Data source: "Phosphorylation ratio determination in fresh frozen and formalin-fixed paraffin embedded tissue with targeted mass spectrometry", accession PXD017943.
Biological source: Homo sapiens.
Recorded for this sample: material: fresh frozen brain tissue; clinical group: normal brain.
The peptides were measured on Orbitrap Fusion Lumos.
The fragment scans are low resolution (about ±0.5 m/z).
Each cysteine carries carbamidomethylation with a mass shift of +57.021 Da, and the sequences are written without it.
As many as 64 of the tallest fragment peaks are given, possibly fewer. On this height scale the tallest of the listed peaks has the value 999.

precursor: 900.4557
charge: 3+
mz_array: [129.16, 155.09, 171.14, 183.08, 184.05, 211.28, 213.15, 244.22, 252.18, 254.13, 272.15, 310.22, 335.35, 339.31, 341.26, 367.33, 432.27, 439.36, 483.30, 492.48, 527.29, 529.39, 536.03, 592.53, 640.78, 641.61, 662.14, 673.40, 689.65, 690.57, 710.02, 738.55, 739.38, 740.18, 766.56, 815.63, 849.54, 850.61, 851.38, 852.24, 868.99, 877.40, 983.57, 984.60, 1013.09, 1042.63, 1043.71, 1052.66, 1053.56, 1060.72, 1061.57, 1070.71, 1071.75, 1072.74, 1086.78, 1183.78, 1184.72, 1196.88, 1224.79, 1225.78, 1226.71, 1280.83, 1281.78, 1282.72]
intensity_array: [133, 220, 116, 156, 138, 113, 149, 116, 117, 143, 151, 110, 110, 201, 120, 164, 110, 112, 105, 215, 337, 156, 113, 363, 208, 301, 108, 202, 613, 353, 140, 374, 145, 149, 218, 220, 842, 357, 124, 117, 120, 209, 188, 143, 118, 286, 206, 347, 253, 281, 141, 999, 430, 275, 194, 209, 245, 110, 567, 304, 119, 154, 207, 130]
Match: no reliable match